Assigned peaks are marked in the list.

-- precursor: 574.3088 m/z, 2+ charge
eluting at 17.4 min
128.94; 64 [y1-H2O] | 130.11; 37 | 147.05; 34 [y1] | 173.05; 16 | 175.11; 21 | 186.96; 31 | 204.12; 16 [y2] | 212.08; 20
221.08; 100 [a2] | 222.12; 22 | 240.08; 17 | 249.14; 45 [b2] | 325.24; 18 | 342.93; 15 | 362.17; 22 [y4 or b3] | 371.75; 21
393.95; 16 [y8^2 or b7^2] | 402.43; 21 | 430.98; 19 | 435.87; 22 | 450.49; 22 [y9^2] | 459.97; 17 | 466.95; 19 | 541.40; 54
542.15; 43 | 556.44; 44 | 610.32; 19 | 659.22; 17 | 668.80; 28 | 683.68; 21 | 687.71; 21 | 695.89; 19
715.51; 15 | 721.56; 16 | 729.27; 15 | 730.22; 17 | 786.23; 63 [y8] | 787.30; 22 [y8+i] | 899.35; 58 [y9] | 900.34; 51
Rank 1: TFLTSHVSAGK
Probability correct: 0.99
Modifications: none; Formula: C51H82N14O16; Bonds covered: 4 of 10; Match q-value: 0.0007

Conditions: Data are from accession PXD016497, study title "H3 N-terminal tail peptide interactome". The specimen is from Xenopus laevis. Recorded for this sample: material: egg extract; extract: biotinylated H3.3 N-terminal tail peptide pull-down, streptavidin beads. The proteins underwent trypsin digestion. Instrument = Orbitrap Fusion; fragmentation = HCD. Fragment m/z values are accurate only to about 0.5.